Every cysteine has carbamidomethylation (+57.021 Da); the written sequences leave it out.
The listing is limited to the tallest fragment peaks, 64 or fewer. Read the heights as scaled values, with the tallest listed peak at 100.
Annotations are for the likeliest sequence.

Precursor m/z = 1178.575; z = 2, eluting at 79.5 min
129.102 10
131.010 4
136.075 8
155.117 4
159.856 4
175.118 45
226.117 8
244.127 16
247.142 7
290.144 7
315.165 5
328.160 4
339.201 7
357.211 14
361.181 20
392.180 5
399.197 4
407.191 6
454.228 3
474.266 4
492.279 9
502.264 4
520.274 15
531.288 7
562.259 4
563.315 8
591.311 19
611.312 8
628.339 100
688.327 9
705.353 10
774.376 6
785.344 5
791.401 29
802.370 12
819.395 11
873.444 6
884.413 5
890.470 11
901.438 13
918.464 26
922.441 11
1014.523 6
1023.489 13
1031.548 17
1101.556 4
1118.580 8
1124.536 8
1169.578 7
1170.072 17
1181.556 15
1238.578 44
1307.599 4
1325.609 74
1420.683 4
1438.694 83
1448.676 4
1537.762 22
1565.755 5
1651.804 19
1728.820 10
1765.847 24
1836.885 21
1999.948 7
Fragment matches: [(136.08, "imm(Y)"), (175.12, "y1"), (226.12, "b2-H2O"), (244.13, "b2"), (290.14, "y2"), (315.17, "internal LSGG"), (328.16, "internal NNV"), (339.20, "b3-H2O"), (357.21, "b3"), (361.18, "y3"), (392.18, "internal DLY"), (399.20, "internal ANNV"), (454.23, "internal PGIAD"), (474.27, "y4"), (492.28, "a4"), (502.26, "b4-H2O"), (520.27, "b4"), (531.29, "y5"), (563.32, "a5"), (591.31, "b5"), (611.31, "y6-NH3"), (628.34, "y6"), (688.33, "b6-NH3"), (705.35, "b6"), (774.38, "y7-NH3"), (791.40, "y7"), (802.37, "b7-NH3"), (819.40, "b7"), (890.47, "a8"), (901.44, "b8-NH3"), (918.46, "b8"), (922.44, "y8"), (1014.52, "b9-NH3"), (1023.49, "y9"), (1031.55, "b9"), (1101.56, "b10-NH3"), (1118.58, "b10"), (1124.54, "y10"), (1169.58, "prec-H2O++"), (1170.07, "prec-NH3++"), (1181.56, "y11"), (1238.58, "y12"), (1307.60, "y13-H2O"), (1325.61, "y13"), (1420.68, "y14-H2O"), (1438.69, "y14"), (1537.76, "y15"), (1565.76, "b15"), (1651.80, "y16"), (1728.82, "b16"), (1765.85, "y17"), (1836.89, "y18"), (1999.95, "y19")]
Top candidate: KDLYANNVLSGGTTMYPGIADR [0.99]
Modified residues: none | Molecular formula: C102H162N28O34S | Theoretical neutral mass: 2355.1529 Da | Matched intensity: 94% | Bond coverage: 20 of 21 | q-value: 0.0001

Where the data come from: Organism: Mus musculus. Conditions of this sample: strain: C57BL/6J; material: quadriceps muscle; extract: multiplexed kinase inhibitor bead enrichment. enzyme=trypsin. The instrument in this experiment was Q Exactive HF; ions were fragmented by HCD.